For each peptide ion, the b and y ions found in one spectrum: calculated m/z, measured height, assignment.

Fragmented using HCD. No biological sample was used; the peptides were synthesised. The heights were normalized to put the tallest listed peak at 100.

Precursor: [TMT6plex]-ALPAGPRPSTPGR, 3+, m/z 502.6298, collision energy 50
165.100=1% (y3(2+))|175.119=49% (y1)|232.140=3% (y2)
301.207=90% (b1)|329.193=22% (y3)|414.291=100% (b2)
430.241=5% (y4)|434.243=4% (y8(2+))|446.782=3% (b7(2+))
511.344=5% (b3)|517.273=10% (y5)|546.799=3% (y11(2+))
582.381=15% (b4)|614.326=39% (y6)|639.403=14% (b5)

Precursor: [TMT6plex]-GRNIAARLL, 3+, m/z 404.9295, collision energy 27
132.102=25% (y1)|222.150=54% (b2(2+))|245.186=13% (y2)
272.184=3% (y5(2+))|279.172=46% (b3(2+))|287.192=4% (b1)
328.726=3% (y6(2+))|335.714=7% (b4(2+))|371.232=24% (b5(2+))
406.751=21% (b6(2+))|463.798=25% (y8(2+))|472.324=68% (y4)
484.801=4% (b7(2+))|543.361=100% (y5)|557.336=3% (b3)
656.445=29% (y6)|770.488=16% (y7)

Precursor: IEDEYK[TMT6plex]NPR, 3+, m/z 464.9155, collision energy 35
175.119=28% (y1)|243.134=9% (b2)|272.172=15% (y2)
358.161=2% (b3)|372.240=6% (y4(2+))|386.215=4% (y3)
453.772=16% (y5(2+))|518.293=45% (y6(2+))|575.806=99% (y7(2+))
640.328=100% (y8(2+))

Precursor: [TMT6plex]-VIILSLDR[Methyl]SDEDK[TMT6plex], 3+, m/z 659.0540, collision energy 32
246.155=7% (y2(2+))|329.239=52% (b1)|376.276=69% (y1)
442.323=27% (b2)|491.303=18% (y2)|496.764=100% (y6(2+))
554.278=27% (y7(2+))|555.407=24% (b3)|577.379=10% (b8(2+))
610.820=5% (y8(2+))|620.345=42% (y3)|620.895=7% (b9(2+))
654.336=26% (y9(2+))|668.491=20% (b4)|678.408=58% (b10(2+))
710.878=15% (y10(2+))|735.372=17% (y4)|742.930=7% (b11(2+))
755.523=15% (b5)|767.420=29% (y11(2+))|800.443=60% (b12(2+))
822.404=26% (y5)|823.962=64% (y12(2+))|983.634=34% (b7)

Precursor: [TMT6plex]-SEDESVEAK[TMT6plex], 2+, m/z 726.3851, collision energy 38
317.202=30% (b1)|376.276=100% (y1)|446.245=20% (b2)
447.313=84% (y2)|561.272=78% (b3)|576.355=41% (y3)
690.314=39% (b4)|762.456=31% (y5)|777.346=50% (b5)
876.415=24% (b6)|891.498=37% (y6)|1005.457=43% (b7)
1006.525=26% (y7)|1076.495=29% (b8)

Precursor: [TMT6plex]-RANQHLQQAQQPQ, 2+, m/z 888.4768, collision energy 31
147.076=6% (y1)|244.129=43% (y2)|372.188=2% (y3)
386.271=3% (b1)|539.309=8% (b7(2+))|603.339=19% (b8(2+))
638.857=19% (b9(2+))|699.410=4% (b4)|702.887=45% (b10(2+))
766.916=100% (b11(2+))|815.442=6% (b12(2+))|836.469=8% (b5)
949.553=9% (b6)|1077.611=9% (b7)|1205.670=4% (b8)
1276.707=5% (b9)|1404.766=11% (b10)|1532.824=10% (b11)

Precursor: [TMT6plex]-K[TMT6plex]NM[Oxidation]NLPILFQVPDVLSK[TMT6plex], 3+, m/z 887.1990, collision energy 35
376.276=10% (y1)|424.757=1% (b3(2+))|444.274=5% (y6(2+))
463.308=22% (y2)|481.778=9% (b4(2+))|493.808=1% (y7(2+))
538.320=36% (b5(2+))|576.392=17% (y3)|586.847=9% (b6(2+))
587.428=2% (b1)|643.389=40% (b7(2+))|675.460=17% (y4)
699.931=39% (b8(2+))|701.471=1% (b2)|773.465=20% (b9(2+))
790.487=7% (y5)|837.494=21% (b10(2+))|887.029=6% (b11(2+))
887.540=100% (y6)|962.549=3% (b4)|986.608=12% (y7)
1075.633=10% (b5)|1114.667=5% (y8)|1261.735=6% (y9)
1285.770=3% (b7)|1374.819=2% (y10)|1398.854=2% (b8)
1545.923=2% (b9)|1584.956=2% (y12)|1673.981=1% (b10)

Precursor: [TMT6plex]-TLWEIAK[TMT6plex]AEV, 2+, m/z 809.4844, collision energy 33
331.218=51% (b1)|444.302=60% (b2)|630.381=19% (b3)
650.905=70% (b7(2+))|675.424=20% (y4)|686.424=46% (b8(2+))
746.461=47% (y5)|750.945=100% (b9(2+))|759.424=52% (b4)
859.545=37% (y6)|872.508=26% (b5)|943.545=14% (b6)
988.588=32% (y7)|1174.667=42% (y8)|1287.751=23% (y9)

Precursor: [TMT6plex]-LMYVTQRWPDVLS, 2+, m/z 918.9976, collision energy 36
219.134=4% (y2)|343.254=61% (b1)|474.295=38% (b2)
530.282=7% (y5)|561.321=28% (b7(2+))|637.358=28% (b3)
654.360=10% (b8(2+))|716.361=4% (y6)|736.427=26% (b4)
760.400=100% (b10(2+))|809.934=21% (b11(2+))|837.474=10% (b5)
866.476=13% (b12(2+))|872.462=4% (y7)|965.533=8% (b6)
1000.521=3% (y8)|1101.569=8% (y9)|1121.634=3% (b7)
1200.637=7% (y10)|1363.700=9% (y11)|1494.741=6% (y12)

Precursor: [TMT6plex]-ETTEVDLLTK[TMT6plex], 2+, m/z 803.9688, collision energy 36
359.213=47% (b1)|376.276=44% (y1)|460.260=22% (b2)
477.323=51% (y2)|561.308=16% (b3)|590.407=31% (y3)
690.351=52% (b4)|703.492=66% (y4)|789.419=26% (b5)
818.518=35% (y5)|904.446=100% (b6)|917.587=21% (y6)
1017.530=36% (b7)|1046.630=11% (y7)|1130.614=28% (b8)
1147.677=14% (y8)|1231.662=9% (b9)|1248.725=21% (y9)

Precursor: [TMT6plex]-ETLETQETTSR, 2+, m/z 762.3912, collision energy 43
175.119=77% (y1)|262.151=23% (y2)|359.213=87% (b1)
363.199=15% (y3)|460.260=71% (b2)|464.246=54% (y4)
573.345=58% (b3)|593.289=11% (y5)|702.387=100% (b4)
721.348=12% (y6)|803.435=38% (b5)|822.395=38% (y7)
931.493=20% (b6)|951.438=13% (y8)|1060.536=15% (b7)
1064.522=12% (y9)|1161.584=3% (b8)|1165.570=26% (y10)